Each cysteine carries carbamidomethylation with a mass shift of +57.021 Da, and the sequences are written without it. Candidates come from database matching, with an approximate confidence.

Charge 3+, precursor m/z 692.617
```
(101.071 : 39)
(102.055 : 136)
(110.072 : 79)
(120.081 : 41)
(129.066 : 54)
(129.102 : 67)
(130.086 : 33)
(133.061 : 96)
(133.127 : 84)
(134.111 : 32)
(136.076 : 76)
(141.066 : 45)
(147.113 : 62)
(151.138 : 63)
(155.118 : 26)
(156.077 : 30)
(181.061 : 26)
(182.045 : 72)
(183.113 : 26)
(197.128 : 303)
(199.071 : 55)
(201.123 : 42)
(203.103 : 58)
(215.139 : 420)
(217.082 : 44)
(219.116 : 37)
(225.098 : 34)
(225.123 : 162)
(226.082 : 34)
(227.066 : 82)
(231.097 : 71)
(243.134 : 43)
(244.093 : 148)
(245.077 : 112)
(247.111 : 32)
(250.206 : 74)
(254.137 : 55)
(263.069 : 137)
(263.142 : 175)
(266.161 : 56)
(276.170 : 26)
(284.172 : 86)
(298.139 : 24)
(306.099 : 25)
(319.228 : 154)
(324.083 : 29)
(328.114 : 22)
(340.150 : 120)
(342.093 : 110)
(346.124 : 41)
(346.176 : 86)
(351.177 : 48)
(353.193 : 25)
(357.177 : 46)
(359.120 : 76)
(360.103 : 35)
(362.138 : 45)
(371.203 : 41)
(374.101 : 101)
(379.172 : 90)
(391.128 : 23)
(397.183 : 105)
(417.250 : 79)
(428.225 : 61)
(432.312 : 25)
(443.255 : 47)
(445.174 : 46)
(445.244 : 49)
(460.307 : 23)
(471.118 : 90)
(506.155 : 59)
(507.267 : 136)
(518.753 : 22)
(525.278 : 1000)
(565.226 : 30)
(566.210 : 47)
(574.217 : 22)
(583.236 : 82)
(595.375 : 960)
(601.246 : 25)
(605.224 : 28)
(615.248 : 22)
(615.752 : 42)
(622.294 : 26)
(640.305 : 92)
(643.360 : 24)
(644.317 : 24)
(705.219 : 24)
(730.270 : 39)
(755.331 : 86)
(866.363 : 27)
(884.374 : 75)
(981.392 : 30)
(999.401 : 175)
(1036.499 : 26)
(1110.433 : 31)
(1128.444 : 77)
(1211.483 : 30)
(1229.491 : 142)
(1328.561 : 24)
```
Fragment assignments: y1 +K (147.11), y2 +H (284.17), y3 +S (371.20), y4 +G (428.23), y5 +P (525.28), y5^2 (263.14), y6 +D (640.31), y7 +D (755.33), y8 +E (884.37), y9 +D (999.40), y10 +E (1128.44), y11 +T (1229.49), y11^2 (615.25), y12 +V (1328.56), b2 +EL (243.13), b5 +DQD (601.25), y1-H2O (129.10), y1-NH3 (130.09), y2-H2O (266.16), y3-H2O (353.19), y5-H2O (507.27), y5-H2O^2 (254.14), y6-H2O (622.29), y8-H2O (866.36), y9-H2O (981.39), y10-H2O (1110.43), y11-H2O (1211.48), b2-H2O (225.12), b3-H2O (340.15), b5-H2O (583.24), b6-H2O (730.27), a1 (102.06), a2 (215.14), VT-H2O internal (183.11), VT internal (201.12), TE-CO internal (203.10), ED-CO internal (217.08), M[Oxidation]V-CO internal (219.12), SH internal (225.10), ED-H2O internal (227.07), TE internal (231.10), DQ internal (244.09), ED internal (245.08), M[Oxidation]V internal (247.11), DM[Oxidation] internal (263.07), DDP internal (328.11), DED-H2O internal (342.09), TED internal (346.12), LDQ internal (357.18), DQD internal (359.12), DED internal (360.10), DM[Oxidation]V internal (362.14), PGSH internal (379.17), QDM[Oxidation] internal (391.13), DQDM[Oxidation] internal (506.16), immonium Q (101.07), immonium H (110.07)
Match: ELDQDM[Oxidation]VTEDEDDPGSHK (99%)
Matched intensity: 61%
Measured neutral mass: 2074.829 Da
Stretches of unproven order: E1-L2, D3-D5

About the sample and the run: Sample organism: Homo sapiens. The study maps site-specific nuclear protein phosphorylation in resting T lymphocytes and in T lymphocytes stimulated with IL-2 for five minutes. SILAC labelling mixes both states in every run, and phosphopeptides were enriched with TiO2. The experiment was done in three biological replicates, each fractionated into several runs. Sample conditions: material: T lymphocyte nuclei; extract: TiO2 phosphopeptide enrichment; silac mix: resting vs IL-2 stimulated 5 min. The protease here was trypsin. The data were collected using HCD fragmentation.